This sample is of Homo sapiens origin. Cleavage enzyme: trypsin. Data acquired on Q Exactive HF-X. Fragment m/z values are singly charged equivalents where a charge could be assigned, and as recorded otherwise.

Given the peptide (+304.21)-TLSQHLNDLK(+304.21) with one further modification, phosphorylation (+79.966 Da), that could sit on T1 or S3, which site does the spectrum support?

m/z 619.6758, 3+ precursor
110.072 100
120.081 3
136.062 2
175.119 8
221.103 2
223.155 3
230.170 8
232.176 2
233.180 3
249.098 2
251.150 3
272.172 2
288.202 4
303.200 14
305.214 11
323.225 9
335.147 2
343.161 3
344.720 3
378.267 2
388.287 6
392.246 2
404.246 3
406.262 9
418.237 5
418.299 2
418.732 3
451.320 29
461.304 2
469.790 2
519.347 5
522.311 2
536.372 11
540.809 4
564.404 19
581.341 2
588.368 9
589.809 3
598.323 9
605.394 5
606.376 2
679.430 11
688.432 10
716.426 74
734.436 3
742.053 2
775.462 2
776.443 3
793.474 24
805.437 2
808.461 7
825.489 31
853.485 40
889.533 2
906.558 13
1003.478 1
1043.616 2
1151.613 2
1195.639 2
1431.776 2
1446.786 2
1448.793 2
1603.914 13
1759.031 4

With the modification on S3 there is a fit to b(1) at 406.262 and b(2) at 519.347; with it on T1 there is not. Site assignment: S3 ((+304.21)-TLS(+79.97)QHLNDLK(+304.21)).

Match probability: 99%
Annotation:
110.072,imm. H
223.155,internal HL-CO
251.150,internal HL
305.214,tag ion
343.161,internal LND
378.267,a(1)
406.262,b(1)
451.320,y(1)
519.347,b(2)
522.311,y(6)++
540.809,b(7)-H3PO4++
564.404,y(2)
588.368,b(3)-H3PO4
598.323,b(8)-H3PO4++
679.430,y(3)
716.426,b(4)-H3PO4
775.462,y(4)-H2O
776.443,y(4)-NH3
793.474,y(4)
853.485,b(5)-H3PO4
889.533,y(5)-NH3
906.558,y(5)
1043.616,y(6)
1195.639,b(8)-H3PO4